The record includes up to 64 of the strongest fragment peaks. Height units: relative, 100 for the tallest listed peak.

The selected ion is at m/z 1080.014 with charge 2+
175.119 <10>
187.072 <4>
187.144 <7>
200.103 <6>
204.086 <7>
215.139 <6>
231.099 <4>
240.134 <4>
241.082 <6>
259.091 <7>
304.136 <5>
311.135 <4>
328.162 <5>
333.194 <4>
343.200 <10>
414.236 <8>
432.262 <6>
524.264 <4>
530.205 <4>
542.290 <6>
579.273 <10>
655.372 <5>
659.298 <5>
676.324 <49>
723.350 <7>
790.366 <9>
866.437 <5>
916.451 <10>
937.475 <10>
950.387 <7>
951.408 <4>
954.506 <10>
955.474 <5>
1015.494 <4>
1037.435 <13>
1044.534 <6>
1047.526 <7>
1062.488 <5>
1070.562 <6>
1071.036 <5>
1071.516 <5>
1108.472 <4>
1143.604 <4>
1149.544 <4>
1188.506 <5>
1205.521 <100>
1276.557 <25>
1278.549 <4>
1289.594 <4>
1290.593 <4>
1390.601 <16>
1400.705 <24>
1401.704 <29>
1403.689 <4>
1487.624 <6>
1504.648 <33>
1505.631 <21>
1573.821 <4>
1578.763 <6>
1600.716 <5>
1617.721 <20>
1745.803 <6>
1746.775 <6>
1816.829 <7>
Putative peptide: TLQAQLNNAPASC(+57.02)NPPC(+57.02)FR (99%)
Theoretical neutral mass: 2158.0048 Da
Measured neutral mass: 2158.013 Da
Order not shown by the fragments: T1-L2, P16-F18
Fragment assignments:
175.119 <10> y_1
187.072 <4> unknown
187.144 <7> a_2
200.103 <6> int(QA)
204.086 <7> unknown
215.139 <6> b_2
231.099 <4> unknown
240.134 <4> int(APA)
241.082 <6> unknown
259.091 <7> unknown
304.136 <5> unknown
311.135 <4> unknown
328.162 <5> int(QAQ)
333.194 <4> unknown
343.200 <10> b_3
414.236 <8> b_4
432.262 <6> unknown
524.264 <4> unknown
530.205 <4> int(PASC(+57.02)N)
542.290 <6> b_5
579.273 <10> y_4
655.372 <5> b_6
659.298 <5> y_5-17
676.324 <49> y_5
723.350 <7> unknown
790.366 <9> y_6
866.437 <5> b_8-17
916.451 <10> unknown
937.475 <10> b_9-17
950.387 <7> y_7
951.408 <4> unknown
954.506 <10> b_9
955.474 <5> unknown
1015.494 <4> unknown
1037.435 <13> y_8
1044.534 <6> unknown
1047.526 <7> unknown
1062.488 <5> unknown
1070.562 <6> unknown
1071.036 <5> unknown
1071.516 <5> p-17^2+
1108.472 <4> y_9
1143.604 <4> unknown
1149.544 <4> unknown
1188.506 <5> y_10-17
1205.521 <100> y_10
1276.557 <25> y_11
1278.549 <4> unknown
1289.594 <4> unknown
1290.593 <4> unknown
1390.601 <16> y_12
1400.705 <24> unknown
1401.704 <29> unknown
1403.689 <4> unknown
1487.624 <6> y_13-17
1504.648 <33> y_13
1505.631 <21> unknown
1573.821 <4> unknown
1578.763 <6> unknown
1600.716 <5> y_14-17
1617.721 <20> y_14
1745.803 <6> y_15
1746.775 <6> unknown
1816.829 <7> y_16

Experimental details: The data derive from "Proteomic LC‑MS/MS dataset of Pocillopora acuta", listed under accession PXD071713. The sample was taken from Pocillopora acuta. The sample: material: whole larvae (pool of 10); time: planula larva. Enzyme: trypsin. For these measurements the instrument was Q Exactive HF and fragmentation was done by HCD.